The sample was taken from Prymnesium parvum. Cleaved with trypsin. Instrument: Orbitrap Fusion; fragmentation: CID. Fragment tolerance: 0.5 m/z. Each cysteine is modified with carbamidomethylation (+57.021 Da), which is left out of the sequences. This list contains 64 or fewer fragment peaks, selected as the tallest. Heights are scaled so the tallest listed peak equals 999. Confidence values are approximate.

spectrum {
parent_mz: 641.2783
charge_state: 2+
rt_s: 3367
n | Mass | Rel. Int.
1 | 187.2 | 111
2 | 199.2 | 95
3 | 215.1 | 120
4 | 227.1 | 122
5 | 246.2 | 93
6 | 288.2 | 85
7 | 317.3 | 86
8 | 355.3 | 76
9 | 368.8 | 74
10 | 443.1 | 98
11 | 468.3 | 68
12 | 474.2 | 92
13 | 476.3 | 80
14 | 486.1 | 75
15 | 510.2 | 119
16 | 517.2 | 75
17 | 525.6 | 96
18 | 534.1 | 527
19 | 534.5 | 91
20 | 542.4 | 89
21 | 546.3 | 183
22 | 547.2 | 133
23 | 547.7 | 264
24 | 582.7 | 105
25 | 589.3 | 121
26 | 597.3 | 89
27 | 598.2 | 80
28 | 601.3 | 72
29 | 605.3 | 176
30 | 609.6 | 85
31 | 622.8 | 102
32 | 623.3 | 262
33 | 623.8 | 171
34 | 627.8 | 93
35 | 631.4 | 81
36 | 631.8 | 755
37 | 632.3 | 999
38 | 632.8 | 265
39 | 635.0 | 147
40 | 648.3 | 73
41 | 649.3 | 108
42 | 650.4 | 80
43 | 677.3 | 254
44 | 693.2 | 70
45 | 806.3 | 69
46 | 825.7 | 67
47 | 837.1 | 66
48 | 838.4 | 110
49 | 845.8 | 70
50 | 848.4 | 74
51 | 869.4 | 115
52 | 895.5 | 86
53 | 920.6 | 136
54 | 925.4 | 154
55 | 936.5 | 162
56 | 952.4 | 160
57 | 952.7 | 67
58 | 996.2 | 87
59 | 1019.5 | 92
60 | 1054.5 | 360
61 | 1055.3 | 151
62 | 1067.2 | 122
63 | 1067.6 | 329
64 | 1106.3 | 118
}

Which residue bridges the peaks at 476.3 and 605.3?
The peaks are 129.0 apart, matching glutamate (E) with residue mass 129.0.

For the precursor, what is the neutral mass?
The expression (m/z − 1.00728) × 2 evaluates to 1280.542 Da.

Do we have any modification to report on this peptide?
Yes, the peptide is modified: oxidation on M3.

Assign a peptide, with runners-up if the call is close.
1) TIM(ox)NEMNDAAR (confidence 90%)
2) TIMNEM(ox)NDAAR (confidence 10%)
Same sequence; the site is what is uncertain.

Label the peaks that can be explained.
{"a2": 187.2, "b2": 215.1, "y2": 246.2, "y3": 317.3, "b4": 476.3, "y9(2+)": 534.1, "y5": 546.3, "b5": 605.3, "prec-18(2+)": 632.3, "y6": 677.3, "y7": 806.3, "y8": 920.6, "b9-17": 1019.5, "y9": 1067.6}

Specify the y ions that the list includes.
y2, y3, y5, y6, y7, y8 and y9.

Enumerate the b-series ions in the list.
b2, b4 and b5.

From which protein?
Uncharacterized protein (AB1Y20_003966, A0AB34J8I8), residues 27 to 37.

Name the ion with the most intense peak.
Peak m/z 632.3 -> prec-18(2+): the whole peptide after loss of water.